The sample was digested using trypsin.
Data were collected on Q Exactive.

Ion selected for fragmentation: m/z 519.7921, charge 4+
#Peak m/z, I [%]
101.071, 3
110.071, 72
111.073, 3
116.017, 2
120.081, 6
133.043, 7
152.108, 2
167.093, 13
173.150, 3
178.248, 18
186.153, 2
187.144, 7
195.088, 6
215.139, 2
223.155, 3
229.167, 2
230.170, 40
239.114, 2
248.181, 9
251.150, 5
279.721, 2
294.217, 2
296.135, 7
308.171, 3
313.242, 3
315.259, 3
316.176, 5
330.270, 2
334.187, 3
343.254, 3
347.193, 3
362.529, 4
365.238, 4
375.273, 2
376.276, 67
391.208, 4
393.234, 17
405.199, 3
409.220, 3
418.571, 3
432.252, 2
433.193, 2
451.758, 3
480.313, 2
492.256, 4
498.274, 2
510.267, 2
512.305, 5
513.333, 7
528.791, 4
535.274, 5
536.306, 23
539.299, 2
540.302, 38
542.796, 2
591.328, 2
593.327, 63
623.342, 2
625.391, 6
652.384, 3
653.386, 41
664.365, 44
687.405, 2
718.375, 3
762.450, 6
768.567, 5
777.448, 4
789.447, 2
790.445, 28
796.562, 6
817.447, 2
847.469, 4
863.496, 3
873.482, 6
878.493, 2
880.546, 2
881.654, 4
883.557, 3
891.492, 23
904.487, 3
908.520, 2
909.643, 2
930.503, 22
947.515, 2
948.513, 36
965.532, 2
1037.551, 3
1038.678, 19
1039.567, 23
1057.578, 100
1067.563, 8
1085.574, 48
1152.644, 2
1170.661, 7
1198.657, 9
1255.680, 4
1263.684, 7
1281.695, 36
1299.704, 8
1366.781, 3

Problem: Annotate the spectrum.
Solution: 376.28 y1 +K(tmt) | 536.31 y2 +C(cam) | 593.33 y3 +G | 664.37 y4 +A | 777.45 y5 +I | 878.49 y6 +T | 393.23 b1 +(tmt)-Y | 540.30 b2 +F | 653.39 b3 +L | 790.45 b4 +H | 891.49 b5 +T | 948.51 b6 +G | 1085.57 b7 +H | 362.53 b7^3+ | 1198.66 b8 +L | 1299.70 b9 +T | 873.48 b5-18 | 930.50 b6-18 | 1067.56 b7-18 | 1281.70 b9-18 | 365.24 a1 | 512.31 a2 | 625.39 a3 | 762.45 a4 | 863.50 a5 | 1057.58 a7 | 1170.66 a8 | 167.09 int(GH-28) | 187.14 int(LT-28) | 195.09 int(GH) | 215.14 int(LT) | 223.16 int(LH-28) | 239.11 int(HT) | 251.15 int(LH) | 296.14 int(HTG) | 308.17 int(GHL) | 409.22 int(LHTG) | 433.19 int(HTGH) | 110.07 H immonium | 120.08 F immonium | 133.04 C(cam) immonium | 230.17 tag ion

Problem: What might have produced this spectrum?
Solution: (tmt)-YFLHTGHLTIAGC(cam)K(tmt), probability 0.99

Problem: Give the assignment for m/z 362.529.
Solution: m/z 362.529, ion b7^3+, the first 7 residues (YFLHTGH), charge 3+.